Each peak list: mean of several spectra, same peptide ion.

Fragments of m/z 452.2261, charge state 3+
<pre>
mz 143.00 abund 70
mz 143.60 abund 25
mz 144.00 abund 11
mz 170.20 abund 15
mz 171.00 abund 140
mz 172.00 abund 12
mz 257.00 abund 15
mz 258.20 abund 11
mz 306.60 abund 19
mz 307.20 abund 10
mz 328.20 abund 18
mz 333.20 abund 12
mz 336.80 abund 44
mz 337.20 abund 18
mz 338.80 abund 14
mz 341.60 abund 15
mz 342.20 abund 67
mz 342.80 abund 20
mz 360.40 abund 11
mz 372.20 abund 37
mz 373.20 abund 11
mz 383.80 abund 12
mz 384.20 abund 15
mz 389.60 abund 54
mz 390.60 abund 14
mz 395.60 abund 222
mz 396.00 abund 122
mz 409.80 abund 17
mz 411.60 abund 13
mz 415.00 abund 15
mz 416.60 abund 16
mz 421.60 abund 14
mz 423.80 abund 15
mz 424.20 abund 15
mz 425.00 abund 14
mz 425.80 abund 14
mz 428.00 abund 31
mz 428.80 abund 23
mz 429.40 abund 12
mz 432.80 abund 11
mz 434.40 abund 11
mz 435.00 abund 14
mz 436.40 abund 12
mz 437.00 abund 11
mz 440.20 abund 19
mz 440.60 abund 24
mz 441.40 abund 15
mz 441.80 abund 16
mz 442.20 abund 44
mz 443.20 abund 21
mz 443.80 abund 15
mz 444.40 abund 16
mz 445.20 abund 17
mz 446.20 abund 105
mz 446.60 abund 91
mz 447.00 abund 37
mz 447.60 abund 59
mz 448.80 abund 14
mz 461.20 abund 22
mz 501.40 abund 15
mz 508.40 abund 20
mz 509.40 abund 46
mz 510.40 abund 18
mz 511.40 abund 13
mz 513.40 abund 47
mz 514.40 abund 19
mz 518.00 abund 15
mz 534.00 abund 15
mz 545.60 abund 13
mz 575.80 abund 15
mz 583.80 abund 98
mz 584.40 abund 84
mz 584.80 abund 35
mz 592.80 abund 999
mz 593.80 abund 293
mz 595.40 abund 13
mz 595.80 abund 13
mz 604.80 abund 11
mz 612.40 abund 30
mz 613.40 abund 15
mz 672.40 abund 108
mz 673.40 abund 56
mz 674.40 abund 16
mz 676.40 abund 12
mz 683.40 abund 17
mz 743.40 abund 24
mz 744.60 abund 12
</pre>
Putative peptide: AVPTDQAYNTFK (prob. 0.99)
Formula: C61H91N15O20
Residues whose order the peaks leave open: A1-V2, P3-Q6, N9-K12
Peaks accounted for: y5++ = 336.80 | b7++ = 342.20 | y6++ = 372.20 | p-H2O+++ = 446.60 | y4+ = 509.40 | y4+ iso1 = 510.40 | y10-H2O++ = 583.80 | y10++ = 592.80 | b6+ = 612.40 | b6+ iso1 = 613.40 | y5+ = 672.40 | y5+ iso1 = 673.40 | y6+ = 743.40 | y6+ iso1 = 744.60

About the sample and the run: The origin of the sample is Danio rerio. Fragmentation used: CID. Fragment masses are of low resolution, good to about 0.5 m/z.